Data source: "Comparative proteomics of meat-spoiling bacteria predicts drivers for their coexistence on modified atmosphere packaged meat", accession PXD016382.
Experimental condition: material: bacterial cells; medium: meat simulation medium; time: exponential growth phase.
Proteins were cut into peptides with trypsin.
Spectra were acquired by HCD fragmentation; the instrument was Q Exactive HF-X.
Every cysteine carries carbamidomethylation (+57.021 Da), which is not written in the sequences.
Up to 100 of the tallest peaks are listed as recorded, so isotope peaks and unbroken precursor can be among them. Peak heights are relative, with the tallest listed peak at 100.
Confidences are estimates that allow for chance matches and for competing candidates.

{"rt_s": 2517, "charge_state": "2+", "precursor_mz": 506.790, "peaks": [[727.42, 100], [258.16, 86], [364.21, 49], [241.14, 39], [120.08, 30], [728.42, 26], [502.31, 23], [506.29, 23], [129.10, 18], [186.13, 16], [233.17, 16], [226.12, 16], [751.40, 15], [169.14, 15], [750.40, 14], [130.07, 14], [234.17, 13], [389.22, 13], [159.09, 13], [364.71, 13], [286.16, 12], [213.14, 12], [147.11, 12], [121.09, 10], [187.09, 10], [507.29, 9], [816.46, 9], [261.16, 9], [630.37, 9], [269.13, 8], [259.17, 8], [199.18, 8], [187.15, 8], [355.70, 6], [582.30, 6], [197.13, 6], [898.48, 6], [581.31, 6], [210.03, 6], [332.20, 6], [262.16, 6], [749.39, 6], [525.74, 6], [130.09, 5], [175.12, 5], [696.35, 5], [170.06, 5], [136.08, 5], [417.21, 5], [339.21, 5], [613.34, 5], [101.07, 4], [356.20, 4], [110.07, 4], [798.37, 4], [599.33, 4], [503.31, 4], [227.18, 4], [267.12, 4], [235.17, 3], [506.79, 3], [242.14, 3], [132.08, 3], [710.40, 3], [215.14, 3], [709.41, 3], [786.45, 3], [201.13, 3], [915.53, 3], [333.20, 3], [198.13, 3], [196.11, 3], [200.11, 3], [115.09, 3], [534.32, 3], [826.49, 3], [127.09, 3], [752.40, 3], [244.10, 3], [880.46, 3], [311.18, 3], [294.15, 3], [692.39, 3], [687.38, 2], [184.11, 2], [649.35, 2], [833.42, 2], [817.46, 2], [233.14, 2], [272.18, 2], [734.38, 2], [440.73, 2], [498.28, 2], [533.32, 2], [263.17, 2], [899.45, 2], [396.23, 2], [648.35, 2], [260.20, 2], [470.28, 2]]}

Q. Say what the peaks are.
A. 147.11 y1 +K, 332.20 y3 +GQ, 389.22 y4 +G, 502.31 y5 +L, 630.37 y6 +Q, 727.42 y7 +P, 364.21 y7^2+, 826.49 y8 +V, 286.16 b2 +WV, 129.10 y1-H2O, 130.09 y1-NH3, 613.34 y6-NH3, 710.40 y7-NH3, 355.70 y7-NH3^2+, 258.16 a2, 498.28 precursor-NH3^2+, 506.79 precursor^2+, 169.14 int(VP-CO), 197.13 int(VP), 198.13 int(PQ-CO), 226.12 int(PQ), 339.21 int(PQL), 356.20 int(QLGG), 396.23 int(PQLG), 581.31 int(PQLGGQ), 101.07 Q immonium, 159.09 W immonium, 259.17 a2 iso1, 333.20 y3 iso1, 364.71 y7^2+ iso1, 503.31 y5 iso1, 728.42 y7 iso1

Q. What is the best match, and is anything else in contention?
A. WVPQLGGQK, 99%

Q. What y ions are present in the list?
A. y1, y3, y4, y5, y6, y7 and y8.

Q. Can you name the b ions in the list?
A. b2.

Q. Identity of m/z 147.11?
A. The signal at m/z 147.11 corresponds to y1, namely the last residue (K), charge 1+.